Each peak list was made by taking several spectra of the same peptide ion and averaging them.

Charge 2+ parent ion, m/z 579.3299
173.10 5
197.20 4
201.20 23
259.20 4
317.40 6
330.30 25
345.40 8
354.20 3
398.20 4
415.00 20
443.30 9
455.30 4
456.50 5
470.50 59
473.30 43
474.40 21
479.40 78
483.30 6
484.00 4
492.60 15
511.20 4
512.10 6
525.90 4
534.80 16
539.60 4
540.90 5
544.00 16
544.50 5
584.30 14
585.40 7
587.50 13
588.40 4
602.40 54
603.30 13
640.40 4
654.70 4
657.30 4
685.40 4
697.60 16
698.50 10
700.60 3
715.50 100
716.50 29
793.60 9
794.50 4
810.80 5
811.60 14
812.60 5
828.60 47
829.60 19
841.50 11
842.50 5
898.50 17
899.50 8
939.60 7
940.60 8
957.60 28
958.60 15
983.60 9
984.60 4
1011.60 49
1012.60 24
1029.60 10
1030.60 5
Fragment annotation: y3 317.40 | y4 473.30 | y5 602.40 | y6 715.50 | y7 828.60 | y7²⁺ 415.00 | y8 957.60 | y8²⁺ 479.40 | y9²⁺ 544.00 | b2 201.20 | b3 330.30 | b4 443.30 | b6 685.40 | b7 841.50 | b8 898.50 | b9 1011.60 | y4-H2O 455.30 | y5-H2O 584.30 | y7-NH3 811.60 | y8-H2O 939.60 | y8-NH3 940.60 | y8-H2O²⁺ 470.50 | a2 173.10 | a9 983.60 | y5 M+1 603.30 | y6 M+1 716.50 | y7-NH3 M+1 812.60 | y7 M+1 829.60 | b7 M+1 842.50 | b8 M+1 899.50 | y8 M+1 958.60 | b9 M+1 1012.60
Candidate peptides:
- AEEILERGLK | 99%
Elemental formula: C50H88N14O17; Monoisotopic mass: 1156.6452 Da; Explained intensity: 78%; Backbone bonds with an ion: 9 of 9; Residues the ladder does not order: none

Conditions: Species of origin: Schizosaccharomyces pombe. Fragmentation used: CID. The fragment scans are low resolution (about ±0.5 m/z).